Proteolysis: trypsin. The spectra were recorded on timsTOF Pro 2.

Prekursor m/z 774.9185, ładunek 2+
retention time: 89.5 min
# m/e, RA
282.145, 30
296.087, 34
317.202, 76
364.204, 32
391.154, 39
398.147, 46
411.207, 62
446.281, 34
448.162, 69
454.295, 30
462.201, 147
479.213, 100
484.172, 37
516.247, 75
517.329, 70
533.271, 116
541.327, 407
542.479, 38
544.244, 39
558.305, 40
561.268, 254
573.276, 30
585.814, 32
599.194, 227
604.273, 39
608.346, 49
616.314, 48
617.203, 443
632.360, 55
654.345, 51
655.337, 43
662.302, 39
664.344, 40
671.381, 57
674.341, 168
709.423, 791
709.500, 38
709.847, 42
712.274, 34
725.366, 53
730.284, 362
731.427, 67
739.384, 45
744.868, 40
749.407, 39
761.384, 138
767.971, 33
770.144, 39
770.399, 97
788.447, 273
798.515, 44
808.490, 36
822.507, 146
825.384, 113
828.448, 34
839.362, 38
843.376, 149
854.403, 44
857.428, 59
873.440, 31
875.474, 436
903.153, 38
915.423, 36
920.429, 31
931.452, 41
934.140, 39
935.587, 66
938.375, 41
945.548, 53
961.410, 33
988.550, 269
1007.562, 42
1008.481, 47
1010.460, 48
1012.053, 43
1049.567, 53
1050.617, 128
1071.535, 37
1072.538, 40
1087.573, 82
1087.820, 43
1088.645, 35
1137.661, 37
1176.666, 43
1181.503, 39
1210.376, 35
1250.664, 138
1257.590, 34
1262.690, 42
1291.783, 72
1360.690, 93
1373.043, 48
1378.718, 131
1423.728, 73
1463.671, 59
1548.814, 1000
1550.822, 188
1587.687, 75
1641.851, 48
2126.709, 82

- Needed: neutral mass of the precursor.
  It comes to 1547.822 Da, via (m/z − 1.00728) × 2.

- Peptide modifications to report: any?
  Yes, it has dioxidation on M4.

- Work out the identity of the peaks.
  282.15 = b3-NH3, 462.20 = b4, 517.33 = y5, 533.27 = a5, 544.24 = b5-NH3, 561.27 = b5, 632.36 = y6, 674.34 = b6, 731.43 = y7, 761.38 = b7, 788.45 = y8, 875.47 = y9, 988.55 = y10, 1250.66 = y12, 1360.69 = y13-H2O, 1378.72 = y13, 1548.81 = precursor

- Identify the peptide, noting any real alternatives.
  LGQM[+31.9898]VLSGVDTVLGK
Posterior probability: 90%
Next best: none found

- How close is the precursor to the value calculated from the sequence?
  -0.3 ppm, based on a calculated m/z of 774.9187.

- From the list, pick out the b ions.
  b4, b5, b6 and b7.